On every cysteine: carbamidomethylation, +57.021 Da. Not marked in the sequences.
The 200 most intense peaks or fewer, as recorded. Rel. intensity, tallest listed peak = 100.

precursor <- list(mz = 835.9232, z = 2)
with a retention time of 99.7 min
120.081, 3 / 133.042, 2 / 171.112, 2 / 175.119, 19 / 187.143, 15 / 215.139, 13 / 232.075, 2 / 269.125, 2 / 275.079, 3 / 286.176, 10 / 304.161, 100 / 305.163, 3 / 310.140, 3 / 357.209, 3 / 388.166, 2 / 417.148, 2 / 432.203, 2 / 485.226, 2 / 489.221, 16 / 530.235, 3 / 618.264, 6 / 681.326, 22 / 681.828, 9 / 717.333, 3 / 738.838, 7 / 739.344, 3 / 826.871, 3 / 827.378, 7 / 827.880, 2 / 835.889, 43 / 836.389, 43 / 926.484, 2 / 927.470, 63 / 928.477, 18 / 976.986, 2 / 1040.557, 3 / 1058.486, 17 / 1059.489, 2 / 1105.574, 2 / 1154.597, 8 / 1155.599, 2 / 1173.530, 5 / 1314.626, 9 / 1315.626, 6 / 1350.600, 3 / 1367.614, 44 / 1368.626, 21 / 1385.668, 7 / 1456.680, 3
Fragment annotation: y(1) +R at 175.12; y(3) +PC at 432.20; y(4) +G at 489.22; y(5) +Q(deam) at 618.26; y(6) +V at 717.33; y(8) +PI at 927.47; y(9) +L at 1040.56; y(10) +N at 1154.60; y(11) +C at 1314.63; y(12) +A at 1385.67; b(2) +TI at 215.14; b(3) +A at 286.18; b(4) +A at 357.21; a(2) at 187.14; int(AC) at 232.08; int(CN) at 275.08; int(CNL) at 388.17; C(cam) immonium at 133.04; y(8)+i at 928.48; y(10)+i at 1155.60; y(11)+i at 1315.63
Best candidate: TIAACNLPIVQ(deam)GPCR
Confidence: confident
PTMs: deamidation on Q11 | Explained intensity: 37% | Bond coverage: 11 of 14 | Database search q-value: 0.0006 | Stretches of unproven order: T1-I2, P8-I9, P13-C14

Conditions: The protease used was trypsin. Instrument of acquisition: Q Exactive Plus.